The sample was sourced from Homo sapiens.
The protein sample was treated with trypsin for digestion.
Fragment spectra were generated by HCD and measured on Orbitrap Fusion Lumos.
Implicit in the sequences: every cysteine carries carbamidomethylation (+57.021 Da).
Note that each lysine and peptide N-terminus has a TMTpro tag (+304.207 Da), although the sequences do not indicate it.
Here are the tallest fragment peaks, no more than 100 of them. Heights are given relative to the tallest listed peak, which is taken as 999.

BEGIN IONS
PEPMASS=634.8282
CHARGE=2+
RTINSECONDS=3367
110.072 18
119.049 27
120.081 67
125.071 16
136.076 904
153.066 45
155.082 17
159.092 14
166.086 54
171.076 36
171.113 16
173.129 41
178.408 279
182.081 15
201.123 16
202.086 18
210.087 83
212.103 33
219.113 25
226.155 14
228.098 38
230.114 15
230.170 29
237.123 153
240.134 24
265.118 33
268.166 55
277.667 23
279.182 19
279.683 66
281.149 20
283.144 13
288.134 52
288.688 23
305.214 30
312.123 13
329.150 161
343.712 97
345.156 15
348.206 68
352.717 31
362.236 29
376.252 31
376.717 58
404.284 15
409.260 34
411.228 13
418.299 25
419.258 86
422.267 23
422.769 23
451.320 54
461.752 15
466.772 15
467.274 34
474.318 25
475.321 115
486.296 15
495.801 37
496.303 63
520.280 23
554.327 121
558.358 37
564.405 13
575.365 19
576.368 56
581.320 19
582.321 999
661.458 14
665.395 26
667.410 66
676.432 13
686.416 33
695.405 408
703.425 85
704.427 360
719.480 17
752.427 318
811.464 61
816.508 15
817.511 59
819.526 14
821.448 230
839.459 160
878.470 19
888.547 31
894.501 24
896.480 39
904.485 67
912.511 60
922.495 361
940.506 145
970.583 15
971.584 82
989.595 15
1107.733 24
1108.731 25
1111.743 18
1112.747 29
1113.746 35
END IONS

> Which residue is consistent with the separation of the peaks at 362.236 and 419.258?
Between the peaks lies a gap of 57.022, matching glycine (G), for which the residue mass is 57.021.

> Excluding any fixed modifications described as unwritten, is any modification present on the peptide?
No, none.

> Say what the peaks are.
120.081 -> Imm-F; 136.076 -> Imm-Y; 166.086 -> y1; 171.113 -> int. IG; 237.123 -> int. TY-CO; 265.118 -> int. TY; 305.214 -> cleaved tag; 329.150 -> y2; 362.236 -> b1; 419.258 -> b2; 554.327 -> a3; 582.321 -> b3; 667.410 -> a4; 695.405 -> b4; 752.427 -> b5; 811.464 -> a6; 821.448 -> b6-H2O; 839.459 -> b6; 912.511 -> a7; 922.495 -> b7-H2O; 940.506 -> b7

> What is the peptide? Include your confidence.
GGYIGSTYF
Confidence in the match: very high, 99%

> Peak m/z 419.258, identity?
The peak at m/z 419.258 is b2: the first 2 residues (GG), charge 1+.